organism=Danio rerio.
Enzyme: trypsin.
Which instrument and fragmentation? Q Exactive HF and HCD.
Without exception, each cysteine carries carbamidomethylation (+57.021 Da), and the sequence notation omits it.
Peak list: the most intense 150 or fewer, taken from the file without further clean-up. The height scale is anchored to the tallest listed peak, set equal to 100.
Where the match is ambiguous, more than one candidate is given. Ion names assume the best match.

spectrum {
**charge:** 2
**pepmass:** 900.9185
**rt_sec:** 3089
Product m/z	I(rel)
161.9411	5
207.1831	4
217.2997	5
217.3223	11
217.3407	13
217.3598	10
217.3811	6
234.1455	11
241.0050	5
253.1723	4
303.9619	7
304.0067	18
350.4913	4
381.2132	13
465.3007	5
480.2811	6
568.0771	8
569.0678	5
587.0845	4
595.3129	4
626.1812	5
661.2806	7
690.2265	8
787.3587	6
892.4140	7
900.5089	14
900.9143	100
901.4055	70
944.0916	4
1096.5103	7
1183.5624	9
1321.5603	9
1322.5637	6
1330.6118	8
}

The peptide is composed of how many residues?
It has 16 residues.

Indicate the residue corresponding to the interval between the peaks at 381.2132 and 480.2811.
Between the peaks lies a gap of 99.0679, matching valine (V), for which the residue mass is 99.0684.

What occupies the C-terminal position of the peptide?
Lysine, written K.

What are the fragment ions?
- 234.1455: y2 +SK
- 381.2132: y3 +F
- 480.2811: y4 +V
- 595.3129: y5 +D
- 1096.5103: y9
- 1183.5624: y10 +S
- 1330.6118: y11 +F
- 787.3587: y13++ +NE
- 1321.5603: b12
- 661.2806: b12++
- 892.4140: parent-NH3++
- 900.9143: parent++
- 1322.5637: b12 isotope

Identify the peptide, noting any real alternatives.
VGANEFSKEDEDVFSK (confident, 99%)

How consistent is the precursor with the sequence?
The calculated value is m/z 900.9180, and the resulting error is +0.6 ppm.